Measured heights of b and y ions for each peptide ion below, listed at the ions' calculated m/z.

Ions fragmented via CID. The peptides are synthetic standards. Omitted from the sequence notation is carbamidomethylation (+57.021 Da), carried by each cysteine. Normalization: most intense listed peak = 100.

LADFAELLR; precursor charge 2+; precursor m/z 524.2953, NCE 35
175.119 9 y1
185.128 25 b2
288.203 19 y2
300.155 25 b3
301.187 3 y5(2+)
374.721 1 y6(2+)
401.287 21 y3
432.235 7 y7(2+)
447.224 21 b4
467.753 2 y8(2+)
518.261 9 b5
530.330 30 y4
601.367 58 y5
647.304 10 b6
748.435 29 y6
760.388 12 b7
863.462 100 y7
873.472 13 b8
934.499 11 y8

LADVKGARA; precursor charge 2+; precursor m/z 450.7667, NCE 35
185.128 14 b2
187.611 8 y4(2+)
251.658 10 y5(2+)
300.155 68 b3
301.193 54 y6(2+)
317.193 4 y3
328.192 4 b7(2+)
358.706 86 y7(2+)
374.215 100 y4
394.225 48 y8(2+)
399.224 30 b4
406.243 36 b8(2+)
502.310 76 y5
601.378 40 y6
716.405 28 y7
787.442 2 y8

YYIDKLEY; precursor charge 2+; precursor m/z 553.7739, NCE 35
182.081 10 y1
311.124 2 y2
327.134 43 b2
424.208 1 y3
440.218 7 b3
463.237 7 b7(2+)
667.330 23 y5
683.340 2 b5
780.414 100 y6
796.424 7 b6
925.467 35 b7
943.477 4 y7

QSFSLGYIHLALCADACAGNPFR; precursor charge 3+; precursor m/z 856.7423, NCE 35
322.187 5 y2
331.174 3 y6(2+)
363.166 2 b3
411.190 15 y7(2+)
419.240 52 y3
446.708 4 y8(2+)
450.198 4 b4
504.222 6 y9(2+)
517.259 5 b9(2+)
533.283 29 y4
539.740 8 y10(2+)
563.282 7 b5
573.801 17 b10(2+)
590.305 65 y5
609.319 8 b11(2+)
619.756 12 y11(2+)
620.304 14 b6
661.342 43 y6
665.861 11 b12(2+)
676.298 18 y12(2+)
711.816 10 y13(2+)
745.877 15 b13(2+)
768.358 29 y14(2+)
781.395 43 b14(2+)
783.367 16 b7
821.372 92 y7
836.888 28 y15(2+)
838.909 100 b15(2+)
874.427 53 b16(2+)
892.409 38 y8
893.430 22 y16(2+)
896.451 9 b8
954.443 41 b17(2+)
974.961 11 y17(2+)
989.961 42 b18(2+)
1003.472 65 y18(2+)
1007.436 45 y9
1018.472 47 b19(2+)
1033.510 8 b9
1060.014 10 y19(2+)
1075.493 89 b20(2+)
1078.474 35 y10
1103.530 26 y20(2+)
1124.020 6 b21(2+)
1146.594 7 b10
1177.064 24 y21(2+)
1197.554 34 b22(2+)
1217.631 5 b11
1220.580 3 y22(2+)
1238.504 26 y11
1330.715 9 b12
1351.588 10 y12
1422.625 3 y13
1490.746 2 b13
1535.709 2 y14
1561.783 2 b14
1676.810 2 b15

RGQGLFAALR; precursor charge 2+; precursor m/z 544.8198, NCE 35
175.119 36 y1
214.130 3 b2
256.651 1 b5(2+)
288.203 4 y2
330.185 1 b6(2+)
342.188 15 b3
359.240 5 y3
365.703 9 b7(2+)
374.229 1 y7(2+)
399.210 5 b4
401.222 6 b8(2+)
430.277 10 y4
438.259 3 y8(2+)
457.764 2 b9(2+)
466.769 2 y9(2+)
512.294 19 b5
577.346 13 y5
659.362 22 b6
690.430 7 y6
730.399 46 b7
747.451 20 y7
801.437 95 b8
875.510 17 y8
914.521 100 b9
932.531 64 y9

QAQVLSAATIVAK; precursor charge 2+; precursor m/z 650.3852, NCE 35
200.103 3 b2
218.150 4 y2
317.218 7 y3
328.162 10 b3
380.732 2 y8(2+)
427.230 10 b4
430.302 8 y4
486.808 3 y10(2+)
531.350 15 y5
540.314 12 b5
550.837 8 y11(2+)
586.356 5 y12(2+)
602.387 27 y6
627.346 21 b6
673.424 29 y7
698.383 4 b7
760.456 100 y8
769.420 5 b8
870.468 3 b9
873.540 76 y9
972.609 27 y10
983.552 2 b10
1082.620 2 b11
1100.667 16 y11
1153.658 2 b12
1171.704 1 y12